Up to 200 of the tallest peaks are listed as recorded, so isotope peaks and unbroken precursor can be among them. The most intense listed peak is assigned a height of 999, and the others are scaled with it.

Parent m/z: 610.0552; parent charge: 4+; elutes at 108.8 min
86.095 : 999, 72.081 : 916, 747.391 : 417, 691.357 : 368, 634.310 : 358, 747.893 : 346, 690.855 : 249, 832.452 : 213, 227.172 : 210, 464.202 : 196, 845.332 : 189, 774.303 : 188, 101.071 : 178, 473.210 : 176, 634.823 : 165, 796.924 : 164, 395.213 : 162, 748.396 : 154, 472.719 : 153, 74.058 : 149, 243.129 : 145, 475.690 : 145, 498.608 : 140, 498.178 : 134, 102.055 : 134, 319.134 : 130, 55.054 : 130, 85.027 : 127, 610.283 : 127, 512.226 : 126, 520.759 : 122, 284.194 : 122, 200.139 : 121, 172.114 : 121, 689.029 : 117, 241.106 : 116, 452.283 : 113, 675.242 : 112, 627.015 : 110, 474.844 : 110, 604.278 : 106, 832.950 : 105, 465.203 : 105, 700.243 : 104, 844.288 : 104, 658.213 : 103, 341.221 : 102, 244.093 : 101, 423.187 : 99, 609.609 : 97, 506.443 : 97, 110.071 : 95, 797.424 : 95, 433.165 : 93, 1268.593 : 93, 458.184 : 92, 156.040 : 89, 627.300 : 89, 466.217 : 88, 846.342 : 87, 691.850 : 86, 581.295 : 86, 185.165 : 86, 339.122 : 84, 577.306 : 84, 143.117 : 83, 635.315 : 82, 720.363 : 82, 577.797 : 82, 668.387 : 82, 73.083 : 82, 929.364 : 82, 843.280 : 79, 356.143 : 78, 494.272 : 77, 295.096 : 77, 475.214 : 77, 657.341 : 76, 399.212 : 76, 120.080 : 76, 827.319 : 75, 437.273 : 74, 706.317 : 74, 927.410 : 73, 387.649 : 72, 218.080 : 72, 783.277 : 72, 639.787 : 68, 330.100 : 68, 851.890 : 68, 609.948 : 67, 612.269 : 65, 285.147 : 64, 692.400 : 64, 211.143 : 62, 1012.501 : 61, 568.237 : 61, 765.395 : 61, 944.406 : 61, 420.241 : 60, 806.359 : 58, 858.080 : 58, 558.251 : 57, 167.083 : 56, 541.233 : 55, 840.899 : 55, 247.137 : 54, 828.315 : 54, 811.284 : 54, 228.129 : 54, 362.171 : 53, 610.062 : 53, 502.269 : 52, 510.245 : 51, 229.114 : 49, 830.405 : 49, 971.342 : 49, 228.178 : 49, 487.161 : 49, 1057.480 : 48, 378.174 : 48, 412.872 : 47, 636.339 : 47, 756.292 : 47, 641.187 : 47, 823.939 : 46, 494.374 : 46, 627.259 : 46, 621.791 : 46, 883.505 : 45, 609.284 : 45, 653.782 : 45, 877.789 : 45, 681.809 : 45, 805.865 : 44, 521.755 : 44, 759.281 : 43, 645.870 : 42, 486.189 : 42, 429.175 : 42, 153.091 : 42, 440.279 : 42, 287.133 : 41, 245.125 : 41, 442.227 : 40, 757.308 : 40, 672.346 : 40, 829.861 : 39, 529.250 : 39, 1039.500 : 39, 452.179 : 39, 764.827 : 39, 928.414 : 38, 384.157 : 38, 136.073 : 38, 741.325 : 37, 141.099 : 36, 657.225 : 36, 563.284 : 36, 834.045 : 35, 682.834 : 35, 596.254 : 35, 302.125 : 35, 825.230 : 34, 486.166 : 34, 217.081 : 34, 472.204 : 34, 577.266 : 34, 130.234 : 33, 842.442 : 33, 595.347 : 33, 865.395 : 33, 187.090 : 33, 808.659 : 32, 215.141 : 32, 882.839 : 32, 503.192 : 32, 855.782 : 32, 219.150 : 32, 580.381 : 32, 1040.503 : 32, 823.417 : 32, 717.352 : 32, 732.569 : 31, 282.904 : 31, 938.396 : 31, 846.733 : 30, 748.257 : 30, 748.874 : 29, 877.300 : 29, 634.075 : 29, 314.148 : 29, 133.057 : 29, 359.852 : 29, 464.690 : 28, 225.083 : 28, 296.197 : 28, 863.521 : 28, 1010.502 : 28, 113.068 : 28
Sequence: QMNEDGVAVILNLLGEHYHER
Match confidence: fairly high
Alternatives: none found
Mods: none
Molecular formula: C105H165N31O34S
Explained intensity: 44%
Bond coverage: 11 of 20
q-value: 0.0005
Neutral mass: 2436.192 Da
Order taken from the database: Q1-E4, D5-G6, N12-L13, G15-E16, Y18-R21
Explained peaks: 604.278 y4 | 741.325 y5 | 927.410 y7 | 464.202 y7^2 | 520.759 y8^2 | 634.310 y10^2 | 690.855 y11^2 | 747.391 y12^2 | 498.608 y12^3 | 796.924 y13^2 | 832.452 y14^2 | 503.192 b4 | 675.242 b6 | 774.303 b7 | 845.332 b8 | 944.406 b9 | 1057.480 b10 | 287.133 y2-NH3 | 362.171 y5-H2O^2 | 512.226 y8-NH3^2 | 823.939 y14-NH3^2 | 356.143 b3-H2O | 486.166 b4-NH3 | 657.225 b6-H2O | 658.213 b6-NH3 | 756.292 b7-H2O | 827.319 b8-H2O | 1039.500 b10-H2O | 101.071 a1 | 227.172 int. IL | 244.093 int. NE | 284.194 int. AVI | 72.081 immonium V | 86.095 immonium L/I | 102.055 immonium E | 110.071 immonium H | 136.073 immonium Y | 73.083 immonium V isotope | 228.178 int. IL isotope | 691.357 y11^2 isotope | 747.893 y12^2 isotope | 748.396 y12^2 2nd isotope | 797.424 y13^2 isotope | 828.315 b8-H2O isotope | 832.950 y14^2 isotope | 846.342 b8 isotope | 928.414 y7 isotope | 1040.503 b10-H2O isotope

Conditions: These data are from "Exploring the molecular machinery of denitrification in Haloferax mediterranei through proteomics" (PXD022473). The origin of the sample is Haloferax mediterranei ATCC 33500. Experimental condition: strain: R-4 (ATCC 33500); material: membrane fraction (detergent micelles); genotype: wild type; treatment: anaerobic with 50 mM nitrate (denitrifying); time: 6 days anaerobic incubation; medium: 20% salt water with 0.5% yeast extract; extract: Triton X-100 solubilised membrane proteins; method: reversed-phase peptide LC, positive ESI QTOF, Auto MS/MS. The proteins underwent trypsin digestion. Fragmentation was carried out by CID.